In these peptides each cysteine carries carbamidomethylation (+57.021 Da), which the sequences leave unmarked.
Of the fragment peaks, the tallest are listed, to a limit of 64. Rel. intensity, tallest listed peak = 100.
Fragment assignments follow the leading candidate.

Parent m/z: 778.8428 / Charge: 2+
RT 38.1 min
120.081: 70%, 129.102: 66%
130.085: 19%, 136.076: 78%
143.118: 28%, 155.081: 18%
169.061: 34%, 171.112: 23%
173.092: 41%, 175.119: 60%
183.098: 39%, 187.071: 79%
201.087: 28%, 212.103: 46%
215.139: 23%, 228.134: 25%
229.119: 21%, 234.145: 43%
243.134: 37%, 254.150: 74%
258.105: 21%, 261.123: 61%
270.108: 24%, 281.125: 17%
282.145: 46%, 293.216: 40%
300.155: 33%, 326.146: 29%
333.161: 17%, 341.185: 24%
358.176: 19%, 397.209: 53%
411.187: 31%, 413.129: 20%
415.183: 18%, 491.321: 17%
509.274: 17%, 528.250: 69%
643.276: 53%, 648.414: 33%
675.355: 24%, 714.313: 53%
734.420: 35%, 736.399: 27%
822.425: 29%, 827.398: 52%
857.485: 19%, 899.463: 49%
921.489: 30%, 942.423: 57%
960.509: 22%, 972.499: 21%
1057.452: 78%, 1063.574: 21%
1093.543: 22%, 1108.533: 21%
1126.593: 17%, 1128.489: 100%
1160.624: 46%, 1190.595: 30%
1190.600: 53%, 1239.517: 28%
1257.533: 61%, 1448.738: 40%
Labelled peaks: 234.145 (y2), 397.209 (y3), 528.250 (y4), 643.276 (y5), 714.313 (y6), 827.398 (y7), 942.423 (y8), 1057.452 (y9), 1128.489 (y10), 1257.533 (y11), 187.071 (b2), 300.155 (b3), 129.102 (y1-H2O), 130.085 (y1-NH3), 1239.517 (y11-H2O), 169.061 (b2-H2O), 282.145 (b3-H2O), 411.187 (b4-H2O), 415.183 (internal ADDL), 136.076 (imm. Y)
Leading candidate: EGIEADDLADMYSK
Confidence in the match: high, 99%
Formula: C65H101N15O27S; Theoretical neutral mass: 1555.6712 Da; Precursor error: -0.1 ppm; Matched intensity: 43%; Bond coverage: 11 of 13; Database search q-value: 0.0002; Protein match: Large ribosomal subunit protein uL18 C-terminal eukaryotes domain-containing protein (LOC112283473, A9S013); Location: 228-241; Measured neutral mass: 1555.671 Da; Order taken from the database: E1-G2, S13-K14

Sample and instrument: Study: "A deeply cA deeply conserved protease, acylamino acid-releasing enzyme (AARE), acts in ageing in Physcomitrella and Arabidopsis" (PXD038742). Conditions of this sample: organism: Physcomitrella patens. Cleavage enzyme: trypsin. Mass spectrometer used: Q Exactive.